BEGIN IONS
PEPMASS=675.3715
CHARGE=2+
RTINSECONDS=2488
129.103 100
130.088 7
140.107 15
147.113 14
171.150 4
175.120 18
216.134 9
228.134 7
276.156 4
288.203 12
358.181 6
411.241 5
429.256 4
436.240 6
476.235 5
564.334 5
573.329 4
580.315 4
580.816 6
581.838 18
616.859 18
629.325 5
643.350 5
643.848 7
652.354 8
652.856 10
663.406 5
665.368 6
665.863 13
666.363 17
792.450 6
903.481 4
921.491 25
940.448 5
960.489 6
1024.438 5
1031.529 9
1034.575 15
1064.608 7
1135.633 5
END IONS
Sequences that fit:
- MK(+56.03)IEEVKSTTK, uncertain
Measured neutral mass: 1348.728 Da
Identified fragments: 129.103 y1-H2O, 130.088 y1-NH3, 147.113 y1, 411.241 b3-H2O, 429.256 b3, 436.240 y4, 564.334 y5, 663.406 y6, 666.363 p-H2O²⁺, 792.450 y7, 903.481 y8-H2O, 921.491 y8, 1034.575 y9

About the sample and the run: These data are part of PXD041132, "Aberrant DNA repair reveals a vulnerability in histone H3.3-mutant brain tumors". The sample derives from Homo sapiens. The sample: strain: U2OS; material: cells (histone gel bands from total extract). Enzyme: trypsin. These are HCD spectra acquired on Q Exactive HF.